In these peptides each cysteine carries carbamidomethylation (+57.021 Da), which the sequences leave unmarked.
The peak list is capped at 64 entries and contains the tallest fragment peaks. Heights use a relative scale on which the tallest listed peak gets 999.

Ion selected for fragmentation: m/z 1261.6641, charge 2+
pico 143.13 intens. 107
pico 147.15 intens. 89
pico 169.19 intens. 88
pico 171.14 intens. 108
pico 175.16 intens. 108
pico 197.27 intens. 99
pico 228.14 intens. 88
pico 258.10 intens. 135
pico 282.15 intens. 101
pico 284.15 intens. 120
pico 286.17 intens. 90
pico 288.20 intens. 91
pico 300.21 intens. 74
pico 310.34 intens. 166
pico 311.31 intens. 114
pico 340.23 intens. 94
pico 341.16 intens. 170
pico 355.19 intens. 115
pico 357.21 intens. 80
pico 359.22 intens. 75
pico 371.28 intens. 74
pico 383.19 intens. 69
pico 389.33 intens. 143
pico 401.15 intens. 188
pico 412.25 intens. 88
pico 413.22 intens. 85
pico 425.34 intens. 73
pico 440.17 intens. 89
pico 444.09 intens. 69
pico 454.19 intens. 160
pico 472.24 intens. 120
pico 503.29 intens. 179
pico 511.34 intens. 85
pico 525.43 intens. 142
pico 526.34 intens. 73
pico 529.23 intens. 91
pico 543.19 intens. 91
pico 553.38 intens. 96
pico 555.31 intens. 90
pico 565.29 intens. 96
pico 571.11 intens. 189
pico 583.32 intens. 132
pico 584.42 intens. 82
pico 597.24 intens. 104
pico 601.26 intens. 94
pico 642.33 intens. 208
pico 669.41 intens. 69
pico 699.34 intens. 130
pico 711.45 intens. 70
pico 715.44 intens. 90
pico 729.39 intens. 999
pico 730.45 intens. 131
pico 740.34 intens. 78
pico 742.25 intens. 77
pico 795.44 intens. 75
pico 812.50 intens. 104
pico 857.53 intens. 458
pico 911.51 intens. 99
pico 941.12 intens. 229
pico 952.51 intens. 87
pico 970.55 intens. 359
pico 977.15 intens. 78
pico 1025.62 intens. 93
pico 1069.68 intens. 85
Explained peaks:
147.15	y1 +K
389.33	y3 +LE
503.29	y4 +N
729.39	y6 +PE
857.53	y7 +K
970.55	y8 +L
1069.68	y9 +V
941.12	y16++
171.14	b2 +AV
284.15	b3 +L
341.16	b4 +G
642.33	b7 +DDA
952.51	b10 +PVN
371.28	y3-H2O
143.13	a2
543.19	a6
730.45	y6 isotope
Peptide matches:
1) AVLGDDAPVNSWDLVLKPENLEK, probability 0.99
Modifications: none
Formula: C113H180N28O37
Theoretical neutral mass: 2521.3064 Da
Intensity explained: 44%
Backbone bonds with an ion: 12 of 22
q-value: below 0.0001

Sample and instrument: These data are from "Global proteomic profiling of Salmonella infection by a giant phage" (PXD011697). Sample source (organism): Salmonella phage SPN3US. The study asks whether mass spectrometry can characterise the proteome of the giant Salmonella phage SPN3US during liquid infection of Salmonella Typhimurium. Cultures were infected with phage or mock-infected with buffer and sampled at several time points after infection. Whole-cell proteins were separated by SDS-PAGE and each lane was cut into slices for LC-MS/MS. Sample details: material: cells; medium: M9CA medium with glucose. Enzyme used for proteolysis: trypsin. The instrument in this experiment was Orbitrap Fusion Lumos. Low-resolution MS/MS; allow 0.5 m/z on fragment masses.